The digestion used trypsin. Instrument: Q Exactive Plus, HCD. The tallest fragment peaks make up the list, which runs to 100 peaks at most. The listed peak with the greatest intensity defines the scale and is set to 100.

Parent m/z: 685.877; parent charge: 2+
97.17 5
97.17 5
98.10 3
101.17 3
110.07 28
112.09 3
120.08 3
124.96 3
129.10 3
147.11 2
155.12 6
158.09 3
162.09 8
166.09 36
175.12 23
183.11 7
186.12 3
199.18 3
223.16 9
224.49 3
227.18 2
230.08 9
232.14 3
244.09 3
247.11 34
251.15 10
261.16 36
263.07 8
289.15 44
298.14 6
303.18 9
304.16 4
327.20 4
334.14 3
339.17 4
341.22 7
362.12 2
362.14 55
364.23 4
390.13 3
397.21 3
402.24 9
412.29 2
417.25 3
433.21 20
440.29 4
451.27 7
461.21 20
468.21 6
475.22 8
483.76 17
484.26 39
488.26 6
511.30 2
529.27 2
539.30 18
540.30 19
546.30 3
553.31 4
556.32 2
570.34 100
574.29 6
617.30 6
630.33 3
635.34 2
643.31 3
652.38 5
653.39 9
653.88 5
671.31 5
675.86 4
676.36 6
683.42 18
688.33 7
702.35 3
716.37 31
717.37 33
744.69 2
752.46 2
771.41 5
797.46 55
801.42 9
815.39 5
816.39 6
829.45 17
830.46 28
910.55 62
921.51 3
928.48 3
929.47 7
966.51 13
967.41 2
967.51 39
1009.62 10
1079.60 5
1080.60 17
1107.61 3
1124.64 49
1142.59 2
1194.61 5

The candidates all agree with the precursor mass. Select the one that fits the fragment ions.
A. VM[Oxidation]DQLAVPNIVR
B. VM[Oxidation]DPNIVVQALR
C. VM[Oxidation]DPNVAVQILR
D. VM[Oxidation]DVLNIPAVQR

VM[Oxidation]DVLNIPAVQR, option D. b and y ion matches: 5 for A, 5 for B, 5 for C and 14 for D.

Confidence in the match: 0.99
Annotated peaks: 175.12 y1; 303.18 y2; 570.34 y5; 683.42 y6; 797.46 y7; 910.55 y8; 1009.62 y9; 1124.64 y10; 247.11 b2; 362.14 b3; 461.21 b4; 574.29 b5; 688.33 b6; 801.42 b7; 158.09 y1-NH3; 553.31 y5-NH3; 1107.61 y10-NH3; 183.11 b2-CH4SO; 298.14 b3-CH4SO; 397.21 b4-CH4SO; 671.31 b6-NH3; 334.14 a3; 433.21 a4; 546.30 a5; 653.88 precursor-CH4SO++; 263.07 internal M[Oxidation]D; 327.20 internal VLN; 341.22 internal LNI; 440.29 internal VLNI; 475.22 internal M[Oxidation]DVL; 112.09 imm. R-NH3